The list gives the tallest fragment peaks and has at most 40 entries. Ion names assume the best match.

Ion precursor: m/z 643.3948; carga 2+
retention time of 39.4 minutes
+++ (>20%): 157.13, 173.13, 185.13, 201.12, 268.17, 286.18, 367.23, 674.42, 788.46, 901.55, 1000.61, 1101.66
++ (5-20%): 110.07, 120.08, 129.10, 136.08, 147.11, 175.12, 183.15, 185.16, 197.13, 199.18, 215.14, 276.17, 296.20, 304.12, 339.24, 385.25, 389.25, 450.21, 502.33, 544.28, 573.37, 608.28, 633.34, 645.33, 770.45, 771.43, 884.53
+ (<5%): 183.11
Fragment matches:
ion	m/z
y1 +R	175.12
y2 +T	276.17
y3 +L	389.25
y4 +L	502.33
y5 +A	573.37
y6 +T	674.42
y7 +N	788.46
y8 +L	901.55
y9 +V	1000.61
y10 +T	1101.66
b2 +AL	185.13
b3 +T	286.18
b4 +V	385.25
y7-18	770.45
y7-17	771.43
y8-17	884.53
b3-18	268.17
b4-18	367.23
a2	157.13
int(TV-28)	173.13
int(TV-18)	183.11
int(LT-18)	197.13
int(TV)	201.12
int(LT)	215.14
Rank 1: ALTVLNTALLTR (prob. 99%)
Modifications: none
Theoretical neutral mass: 1284.7765 Da
Mass error: -1.2 ppm
Bond coverage: 10 of 11
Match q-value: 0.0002
Order taken from the database: A1-L2

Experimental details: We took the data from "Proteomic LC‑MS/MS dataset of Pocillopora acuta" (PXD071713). The sample is from Pocillopora acuta. Conditions of this sample: material: whole larvae (pool of 10); time: stage 4 settler. Proteins were digested with trypsin. Instrument = Q Exactive HF; fragmentation = HCD.